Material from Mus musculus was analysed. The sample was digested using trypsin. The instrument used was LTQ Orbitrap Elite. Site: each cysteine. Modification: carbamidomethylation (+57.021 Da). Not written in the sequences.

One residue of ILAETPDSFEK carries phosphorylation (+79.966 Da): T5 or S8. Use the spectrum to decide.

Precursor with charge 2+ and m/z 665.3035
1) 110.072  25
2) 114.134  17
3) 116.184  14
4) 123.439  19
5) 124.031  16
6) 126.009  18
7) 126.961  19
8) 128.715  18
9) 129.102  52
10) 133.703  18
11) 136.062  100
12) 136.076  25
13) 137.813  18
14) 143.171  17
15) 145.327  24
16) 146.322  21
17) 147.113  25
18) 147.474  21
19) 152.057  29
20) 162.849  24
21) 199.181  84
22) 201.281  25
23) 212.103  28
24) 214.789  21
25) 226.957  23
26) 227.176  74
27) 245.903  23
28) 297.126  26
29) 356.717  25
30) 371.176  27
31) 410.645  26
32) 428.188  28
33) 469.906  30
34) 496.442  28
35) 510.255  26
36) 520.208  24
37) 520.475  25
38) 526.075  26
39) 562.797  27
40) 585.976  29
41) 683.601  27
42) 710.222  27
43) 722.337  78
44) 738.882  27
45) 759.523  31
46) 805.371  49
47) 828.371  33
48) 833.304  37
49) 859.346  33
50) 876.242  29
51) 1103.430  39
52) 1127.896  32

Compatible with y4 at 510.255 and y6 at 722.337: T5. Not compatible: S8. T5 is the modified position, so the peptide reads ILAET(+79.97)PDSFEK.

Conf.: 99%
Assignments: y1 (147.11); y4 (510.26); y6 (722.34); y9 (1103.43); b2 (227.18); y1-H2O (129.10); y7-H3PO4 (805.37); a2 (199.18)